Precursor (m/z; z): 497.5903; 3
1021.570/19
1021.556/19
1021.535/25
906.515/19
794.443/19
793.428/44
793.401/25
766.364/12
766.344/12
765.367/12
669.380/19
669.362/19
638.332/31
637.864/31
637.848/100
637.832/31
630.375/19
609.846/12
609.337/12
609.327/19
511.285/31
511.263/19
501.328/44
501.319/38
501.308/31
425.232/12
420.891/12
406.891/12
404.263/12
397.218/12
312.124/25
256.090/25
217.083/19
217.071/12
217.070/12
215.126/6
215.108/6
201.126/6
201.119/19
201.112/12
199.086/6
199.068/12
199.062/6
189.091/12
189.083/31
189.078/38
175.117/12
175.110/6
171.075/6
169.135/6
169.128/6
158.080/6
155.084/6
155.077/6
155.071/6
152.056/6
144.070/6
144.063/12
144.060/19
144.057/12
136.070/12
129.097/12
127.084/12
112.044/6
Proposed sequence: DTGPVDLYEPTKR, firm, 99%
Mods: none | Calculated mass: 1489.7413 Da | Bonds covered: 8 of 12 | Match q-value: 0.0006 | Residues whose order the peaks leave open: D1-T2, P4-V5, Y8-E9, T11-K12
Ion assignments:
1021.570/19 [n/a]
1021.556/19 [n/a]
1021.535/25 [y(8)]
906.515/19 [y(7)]
794.443/19 [n/a]
793.428/44 [y(6)]
793.401/25 [n/a]
766.364/12 [n/a]
766.344/12 [n/a]
765.367/12 [n/a]
669.380/19 [n/a]
669.362/19 [n/a]
638.332/31 [n/a]
637.864/31 [n/a]
637.848/100 [y(11) 2+]
637.832/31 [n/a]
630.375/19 [n/a]
609.846/12 [n/a]
609.337/12 [n/a]
609.327/19 [y(10) 2+]
511.285/31 [n/a]
511.263/19 [y(8) 2+]
501.328/44 [n/a]
501.319/38 [y(4)]
501.308/31 [n/a]
425.232/12 [n/a]
420.891/12 [n/a]
406.891/12 [n/a]
404.263/12 [y(3)]
397.218/12 [y(6) 2+]
312.124/25 [n/a]
256.090/25 [b(3)-H2O]
217.083/19 [b(2)]
217.071/12 [n/a]
217.070/12 [n/a]
215.126/6 [n/a]
215.108/6 [n/a]
201.126/6 [n/a]
201.119/19 [n/a]
201.112/12 [n/a]
199.086/6 [n/a]
199.068/12 [b(2)-H2O]
199.062/6 [n/a]
189.091/12 [a(2)]
189.083/31 [n/a]
189.078/38 [n/a]
175.117/12 [y(1)]
175.110/6 [n/a]
171.075/6 [n/a]
169.135/6 [n/a]
169.128/6 [n/a]
158.080/6 [n/a]
155.084/6 [n/a]
155.077/6 [n/a]
155.071/6 [n/a]
152.056/6 [n/a]
144.070/6 [n/a]
144.063/12 [n/a]
144.060/19 [n/a]
144.057/12 [n/a]
136.070/12 [n/a]
129.097/12 [n/a]
127.084/12 [n/a]
112.044/6 [n/a]

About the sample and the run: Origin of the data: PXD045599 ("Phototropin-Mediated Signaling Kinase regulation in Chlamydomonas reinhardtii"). Source species: Chlamydomonas reinhardtii. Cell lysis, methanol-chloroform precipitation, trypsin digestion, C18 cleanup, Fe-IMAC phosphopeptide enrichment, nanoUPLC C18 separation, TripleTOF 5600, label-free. Protein digestion was performed with trypsin. Spectra were acquired on TripleTOF 5600.